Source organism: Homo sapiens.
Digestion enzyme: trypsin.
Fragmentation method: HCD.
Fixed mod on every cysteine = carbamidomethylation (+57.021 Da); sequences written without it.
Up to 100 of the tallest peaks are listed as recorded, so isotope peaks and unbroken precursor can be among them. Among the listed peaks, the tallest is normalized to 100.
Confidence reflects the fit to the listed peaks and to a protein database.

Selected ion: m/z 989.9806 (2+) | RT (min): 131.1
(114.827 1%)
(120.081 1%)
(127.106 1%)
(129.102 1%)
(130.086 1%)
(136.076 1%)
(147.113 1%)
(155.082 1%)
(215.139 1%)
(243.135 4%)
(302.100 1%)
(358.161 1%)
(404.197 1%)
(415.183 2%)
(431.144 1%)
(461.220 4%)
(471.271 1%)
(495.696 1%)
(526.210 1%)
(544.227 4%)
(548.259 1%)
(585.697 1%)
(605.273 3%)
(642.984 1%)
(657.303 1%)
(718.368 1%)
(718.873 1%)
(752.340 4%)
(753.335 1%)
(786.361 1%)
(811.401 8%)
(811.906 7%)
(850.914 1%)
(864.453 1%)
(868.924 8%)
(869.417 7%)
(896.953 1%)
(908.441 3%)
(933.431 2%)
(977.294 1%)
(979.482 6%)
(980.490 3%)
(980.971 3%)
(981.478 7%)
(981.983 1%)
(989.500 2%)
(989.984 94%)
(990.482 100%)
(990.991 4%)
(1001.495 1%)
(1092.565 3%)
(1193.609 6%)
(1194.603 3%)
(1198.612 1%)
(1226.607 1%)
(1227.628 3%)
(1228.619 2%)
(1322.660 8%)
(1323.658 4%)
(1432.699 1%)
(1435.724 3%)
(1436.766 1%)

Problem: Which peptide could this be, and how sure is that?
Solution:
#1 LEN[Deamidated]GEIETIARFGSGPCK, high

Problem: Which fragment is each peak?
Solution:
120.081 → imm. F
129.102 → y1-H2O
130.086 → y1-NH3
147.113 → y1
155.082 → int. GP
215.139 → a2
243.135 → b2
302.100 → int. EN[Deamidated]G
358.161 → b3
404.197 → y3
415.183 → b4
431.144 → int. EN[Deamidated]GE
461.220 → y4
526.210 → b5-H2O
544.227 → b5
548.259 → y5
605.273 → y6
657.303 → b6
718.368 → y13++
718.873 → y13++ 13C
752.340 → y7
786.361 → b7
811.401 → y15++
811.906 → y15++ 13C
868.924 → y16++
908.441 → y8
933.431 → y17++
979.482 → y9
980.490 → y9 13C
980.971 → p-H2O++
981.478 → p-NH3++
981.983 → p-NH3++ 13C
989.984 → p++
990.482 → p++ 13C
990.991 → p++ 13C2
1092.565 → y10
1193.609 → y11
1194.603 → y11 13C
1227.628 → b11
1322.660 → y12
1323.658 → y12 13C
1435.724 → y13

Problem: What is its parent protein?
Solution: Adipocyte plasma membrane-associated protein (APMAP, Q9HDC9), residues 124 to 141.

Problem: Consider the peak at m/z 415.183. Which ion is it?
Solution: m/z 415.183 is labelled b4, which refers to the first 4 residues (LENG), charge 1+.

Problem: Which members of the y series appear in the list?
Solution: y1, y3, y4, y5, y6, y7, y8, y9, y10, y11, y12, y13, y15, y16 and y17.

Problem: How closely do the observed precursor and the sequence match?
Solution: Calculated m/z: 989.9806; error: 0.0 ppm.